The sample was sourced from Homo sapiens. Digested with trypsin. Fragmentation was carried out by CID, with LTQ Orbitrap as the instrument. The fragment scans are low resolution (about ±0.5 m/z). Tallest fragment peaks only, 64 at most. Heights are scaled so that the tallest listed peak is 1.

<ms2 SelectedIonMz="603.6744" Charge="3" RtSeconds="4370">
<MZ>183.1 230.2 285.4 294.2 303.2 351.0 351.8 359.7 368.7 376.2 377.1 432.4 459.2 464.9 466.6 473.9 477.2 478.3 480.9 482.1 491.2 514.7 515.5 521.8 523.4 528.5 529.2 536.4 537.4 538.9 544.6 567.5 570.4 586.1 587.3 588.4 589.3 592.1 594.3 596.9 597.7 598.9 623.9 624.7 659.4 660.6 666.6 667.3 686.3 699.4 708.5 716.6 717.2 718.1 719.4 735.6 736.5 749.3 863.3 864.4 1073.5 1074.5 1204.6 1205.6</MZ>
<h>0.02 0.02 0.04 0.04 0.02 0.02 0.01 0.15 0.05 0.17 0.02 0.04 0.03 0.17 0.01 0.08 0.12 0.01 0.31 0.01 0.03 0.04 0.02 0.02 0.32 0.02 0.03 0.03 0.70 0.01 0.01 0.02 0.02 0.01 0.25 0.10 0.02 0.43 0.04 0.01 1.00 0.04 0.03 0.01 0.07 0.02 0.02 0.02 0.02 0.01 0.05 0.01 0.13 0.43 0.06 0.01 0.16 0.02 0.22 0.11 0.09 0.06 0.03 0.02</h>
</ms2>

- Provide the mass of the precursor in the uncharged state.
  Evaluating 3 × (m/z − 1.00728) gives 1808.001 Da.

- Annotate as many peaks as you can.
  376.2 y1, 477.2 y2, 736.5 y4, 368.7 y4²⁺, 473.9 y6²⁺, 749.3 b4, 863.3 b5, 432.4 b5²⁺, 480.9 b6²⁺, 1073.5 b7, 537.4 b7²⁺, 1204.6 b8, 667.3 b9²⁺, 717.2 b10²⁺, 459.2 y2-H2O, 587.3 y3-H2O, 719.4 y4-NH3, 464.9 y6-H2O²⁺, 708.5 b10-H2O²⁺, 597.7 p-H2O³⁺, 377.1 y1 iso1, 478.3 y2 iso1, 588.4 y3-H2O iso1, 864.4 b5 iso1, 1074.5 b7 iso1, 1205.6 b8 iso1

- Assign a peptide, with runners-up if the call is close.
  * (tmt)-VWSFNPIMQTK(tmt), high

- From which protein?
  WD repeat-containing protein 91 (WDR91, A4D1P6), residues 434 to 444.

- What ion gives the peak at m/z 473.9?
  The m/z 473.9 peak is y6²⁺, meaning the last 6 residues (PIMQTK), charge 2+.